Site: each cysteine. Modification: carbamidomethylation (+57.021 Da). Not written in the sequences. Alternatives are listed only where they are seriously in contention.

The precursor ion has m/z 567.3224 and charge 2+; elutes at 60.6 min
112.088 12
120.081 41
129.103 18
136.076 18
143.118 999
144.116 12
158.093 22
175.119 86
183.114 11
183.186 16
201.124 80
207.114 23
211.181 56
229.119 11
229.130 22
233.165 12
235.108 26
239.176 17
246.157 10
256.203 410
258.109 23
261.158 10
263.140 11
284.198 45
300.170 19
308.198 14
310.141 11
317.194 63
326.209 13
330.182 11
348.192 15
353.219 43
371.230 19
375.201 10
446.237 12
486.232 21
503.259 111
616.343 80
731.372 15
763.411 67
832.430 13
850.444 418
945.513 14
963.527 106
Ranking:
* GLLSFLGEAAR (0.99)
PTMs: none | Precursor mass error: +5.5 ppm | Intensity explained: 92% | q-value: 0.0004 | Order not shown by the fragments: G1-L2
Identified fragments: {"143.12": "a2", "850.44": "y8", "256.20": "a3", "503.26": "y5", "963.53": "y9", "175.12": "y1", "201.12": "internal LS", "616.34": "y6", "763.41": "y7", "317.19": "y3", "284.20": "b3", "353.22": "b4-H2O", "120.08": "imm. F", "235.11": "internal SF", "258.11": "internal GEA", "207.11": "internal SF-CO", "229.13": "y2-NH3", "158.09": "y1-NH3", "486.23": "y5-NH3", "371.23": "b4", "300.17": "y3-NH3", "348.19": "internal LSF", "945.51": "y9-H2O", "832.43": "y8-H2O", "446.24": "y4", "112.09": "imm. R-NH3", "330.18": "internal LSF-H2O", "183.11": "internal LS-H2O", "246.16": "y2"}

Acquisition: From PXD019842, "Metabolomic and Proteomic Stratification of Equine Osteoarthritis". The specimen is from Equus caballus. Synovial fluid from horses with varying osteoarthritis severity was analysed by label-free proteomics, both native and after ProteoMiner depletion. The study aims to find protein markers that stratify osteoarthritis severity. The proteins were cleaved with trypsin. Spectra from Q Exactive.